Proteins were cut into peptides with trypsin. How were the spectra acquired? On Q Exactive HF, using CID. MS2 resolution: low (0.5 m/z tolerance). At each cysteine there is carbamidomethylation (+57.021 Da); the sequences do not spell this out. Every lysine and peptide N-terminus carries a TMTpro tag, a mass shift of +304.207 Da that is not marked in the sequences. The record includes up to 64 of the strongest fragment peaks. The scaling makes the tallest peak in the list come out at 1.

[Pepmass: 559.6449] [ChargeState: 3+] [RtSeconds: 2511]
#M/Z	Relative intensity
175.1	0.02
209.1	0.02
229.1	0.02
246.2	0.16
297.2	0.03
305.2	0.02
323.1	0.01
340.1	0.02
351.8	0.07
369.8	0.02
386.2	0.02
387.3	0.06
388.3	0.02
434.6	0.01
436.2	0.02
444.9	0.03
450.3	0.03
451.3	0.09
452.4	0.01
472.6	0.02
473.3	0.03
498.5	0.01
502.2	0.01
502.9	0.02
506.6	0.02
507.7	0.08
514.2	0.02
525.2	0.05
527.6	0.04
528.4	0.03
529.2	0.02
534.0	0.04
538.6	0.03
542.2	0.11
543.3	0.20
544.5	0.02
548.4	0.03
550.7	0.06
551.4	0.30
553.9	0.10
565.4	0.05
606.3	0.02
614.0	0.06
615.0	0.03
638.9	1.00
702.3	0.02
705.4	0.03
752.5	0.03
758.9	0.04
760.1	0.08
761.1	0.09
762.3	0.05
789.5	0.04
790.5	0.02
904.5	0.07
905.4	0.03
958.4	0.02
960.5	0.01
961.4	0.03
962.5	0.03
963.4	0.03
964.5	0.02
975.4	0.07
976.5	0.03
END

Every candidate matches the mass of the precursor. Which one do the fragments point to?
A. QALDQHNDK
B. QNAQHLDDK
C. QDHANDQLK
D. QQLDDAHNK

Answer: D

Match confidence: confident, 99%
Peak annotations:
387.3 → y4 2+
444.9 → y5 2+
451.3 → y1
452.4 → y1 iso1
543.3 → b2-H2O
553.9 → parent-H2O 3+
565.4 → y2
702.3 → y3
789.5 → b4
790.5 → b4 iso1
904.5 → b5
905.4 → b5 iso1
975.4 → b6
976.5 → b6 iso1